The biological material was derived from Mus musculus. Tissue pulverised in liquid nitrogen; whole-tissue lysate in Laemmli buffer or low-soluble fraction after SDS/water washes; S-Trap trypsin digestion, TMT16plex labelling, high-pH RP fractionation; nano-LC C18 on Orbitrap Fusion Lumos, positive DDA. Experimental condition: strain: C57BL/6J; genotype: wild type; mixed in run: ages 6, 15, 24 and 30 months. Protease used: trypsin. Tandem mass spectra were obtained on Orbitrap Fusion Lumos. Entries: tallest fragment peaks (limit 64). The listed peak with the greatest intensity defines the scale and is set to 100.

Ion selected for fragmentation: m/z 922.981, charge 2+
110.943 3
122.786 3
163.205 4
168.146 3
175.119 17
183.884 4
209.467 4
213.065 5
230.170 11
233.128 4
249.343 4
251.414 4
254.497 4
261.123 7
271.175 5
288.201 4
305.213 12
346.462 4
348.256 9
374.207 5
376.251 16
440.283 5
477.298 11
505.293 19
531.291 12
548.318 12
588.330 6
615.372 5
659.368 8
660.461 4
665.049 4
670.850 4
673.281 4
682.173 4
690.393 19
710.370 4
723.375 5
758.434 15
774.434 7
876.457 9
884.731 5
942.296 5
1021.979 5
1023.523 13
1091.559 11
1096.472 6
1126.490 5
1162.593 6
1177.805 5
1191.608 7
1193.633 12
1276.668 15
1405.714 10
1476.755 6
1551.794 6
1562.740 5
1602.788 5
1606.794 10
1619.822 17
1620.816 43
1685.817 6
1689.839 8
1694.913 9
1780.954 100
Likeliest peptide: [+304.2071]-AEM[+15.9949]AVFGEAAPYLR (prob. 99%)
PTMs: a TMTpro tag on the N-terminus and oxidation on M3; Elemental formula: C77[13C]7H130N18[15N]2O24S; Share of listed intensity explained: 39%; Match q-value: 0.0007; Measured neutral mass: 1843.947 Da; Specificity: one end was not made by the enzyme
Fragment ions:
mz,ion
175.119,y1
271.175,y2-NH3
288.201,y2
305.213,tag ion
348.256,a1
374.207,int PYL
376.251,b1
477.298,a2
505.293,b2
531.291,y4-NH3
548.318,y4
588.330,b3-CH4SO
659.368,b4-CH4SO
690.393,y6
723.375,b4
758.434,b5-CH4SO
876.457,y8
1023.523,y9
1193.633,y11
1276.668,y12-CH4SO
1405.714,y13-CH4SO